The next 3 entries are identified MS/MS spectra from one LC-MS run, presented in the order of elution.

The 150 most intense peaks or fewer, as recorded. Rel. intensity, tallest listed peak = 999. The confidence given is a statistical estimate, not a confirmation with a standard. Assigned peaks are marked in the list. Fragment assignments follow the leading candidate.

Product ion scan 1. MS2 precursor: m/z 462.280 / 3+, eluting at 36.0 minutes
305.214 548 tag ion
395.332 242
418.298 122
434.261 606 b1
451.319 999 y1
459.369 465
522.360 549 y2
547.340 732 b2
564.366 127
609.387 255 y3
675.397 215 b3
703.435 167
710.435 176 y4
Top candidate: [TMTpro]-EIQTSAK[TMTpro]
ID confidence: 99%
Could also be: none found

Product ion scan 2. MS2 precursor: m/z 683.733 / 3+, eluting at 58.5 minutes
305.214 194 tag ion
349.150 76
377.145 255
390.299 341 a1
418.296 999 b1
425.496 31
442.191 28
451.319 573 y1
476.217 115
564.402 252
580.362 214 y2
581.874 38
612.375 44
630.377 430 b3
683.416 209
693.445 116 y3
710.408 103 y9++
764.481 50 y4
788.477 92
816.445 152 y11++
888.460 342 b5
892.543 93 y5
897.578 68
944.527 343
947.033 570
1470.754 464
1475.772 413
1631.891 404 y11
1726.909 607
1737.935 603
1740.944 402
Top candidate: [TMTpro]-IPDEELRQALEK[TMTpro]
ID confidence: 99%
Could also be: none found

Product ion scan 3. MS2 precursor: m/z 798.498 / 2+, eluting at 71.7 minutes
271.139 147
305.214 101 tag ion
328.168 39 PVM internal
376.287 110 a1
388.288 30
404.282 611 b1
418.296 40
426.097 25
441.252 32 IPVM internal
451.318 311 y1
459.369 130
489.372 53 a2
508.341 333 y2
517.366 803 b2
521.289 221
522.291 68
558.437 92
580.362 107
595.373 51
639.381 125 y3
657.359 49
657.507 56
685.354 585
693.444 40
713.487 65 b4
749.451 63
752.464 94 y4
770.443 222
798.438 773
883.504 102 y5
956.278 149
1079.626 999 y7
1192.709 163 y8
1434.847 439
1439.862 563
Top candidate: [TMTpro]-VIPVMLMGK[TMTpro]
ID confidence: 99%
Could also be: none found

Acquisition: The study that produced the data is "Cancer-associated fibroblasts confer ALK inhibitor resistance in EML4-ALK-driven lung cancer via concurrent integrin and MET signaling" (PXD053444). The biological material was derived from Homo sapiens. Urea lysis, reduction/alkylation, Lys-C digestion, TMTpro 16-plex labelling, pooling, high-pH reversed-phase fractionation into 24 concatenated fractions; nanoLC C18 120-min gradient, Q Exactive HF-X, top-20 DDA. Sample conditions: run type: fraction series; extract: whole proteome (no phospho-enrichment); tmt channels: vehicle (DMSO) or ALK inhibitor (AL1), monoculture or coculture with fibroblasts, 4 replicates each; fraction: 13.